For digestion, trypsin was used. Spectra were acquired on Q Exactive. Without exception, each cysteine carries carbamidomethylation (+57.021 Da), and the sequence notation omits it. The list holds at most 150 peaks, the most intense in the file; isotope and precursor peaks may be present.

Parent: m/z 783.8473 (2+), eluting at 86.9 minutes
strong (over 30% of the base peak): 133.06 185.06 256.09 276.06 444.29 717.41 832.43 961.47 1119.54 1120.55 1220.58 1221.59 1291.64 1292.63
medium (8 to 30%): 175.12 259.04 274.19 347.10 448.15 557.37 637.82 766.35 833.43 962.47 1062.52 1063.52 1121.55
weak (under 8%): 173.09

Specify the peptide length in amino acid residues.
Peptide length = 14 residues.

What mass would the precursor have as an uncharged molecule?
The calculation (m/z − 1.00728) × 2 returns 1565.680 Da.

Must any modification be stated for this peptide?
None.

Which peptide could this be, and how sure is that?
DCATGTEDCIGIVR
Conf.: secure

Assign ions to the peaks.
175.12 (y1); 274.19 (y2); 444.29 (y4); 557.37 (y5); 717.41 (y6); 832.43 (y7); 961.47 (y8); 1062.52 (y9); 1119.54 (y10); 1220.58 (y11); 1291.64 (y12); 276.06 (b2); 347.10 (b3); 448.15 (b4); 173.09 (int(AT)); 833.43 (y7 13C); 962.47 (y8 13C); 1063.52 (y9 13C); 1120.55 (y10 13C); 1121.55 (y10 13C2); 1221.59 (y11 13C); 1292.63 (y12 13C)